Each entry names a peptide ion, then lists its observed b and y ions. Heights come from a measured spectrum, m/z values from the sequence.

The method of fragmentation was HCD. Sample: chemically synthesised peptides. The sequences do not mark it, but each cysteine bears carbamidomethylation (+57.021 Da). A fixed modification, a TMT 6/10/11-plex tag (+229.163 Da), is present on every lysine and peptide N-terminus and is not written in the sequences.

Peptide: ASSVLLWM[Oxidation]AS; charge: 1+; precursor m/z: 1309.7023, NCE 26
(301.21; 30) "b1"
(388.24; 20) "b2"
(475.27; 50) "b3"
(510.20; 20) "y4"
(574.34; 230) "b4"
(687.42; 539) "b5"
(736.37; 10) "y6"
(800.51; 999) "b6"
(986.59; 589) "b7"
(1133.62; 350) "b8"
(1204.66; 290) "b9"

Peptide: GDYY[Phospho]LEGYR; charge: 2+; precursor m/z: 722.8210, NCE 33
(175.12; 709) "y1"
(287.19; 140) "b1"
(338.18; 180) "y2"
(395.20; 999) "y3"
(402.22; 739) "b2"
(524.25; 60) "y4"
(565.28; 170) "b3"
(637.33; 40) "y5"
(808.31; 320) "b4"
(880.36; 60) "y6"
(921.40; 260) "b5"
(1043.42; 420) "y7"
(1050.44; 569) "b6"
(1107.46; 280) "b7"
(1158.45; 50) "y8"
(1270.52; 200) "b8"

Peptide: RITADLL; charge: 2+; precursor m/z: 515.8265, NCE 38
(132.10; 50) "y1"
(245.19; 30) "y2"
(336.22; 10) "b4(2+)"
(386.27; 10) "b1"
(393.74; 999) "b5(2+)"
(450.28; 60) "b6(2+)"
(786.47; 70) "b5"
(899.55; 10) "b6"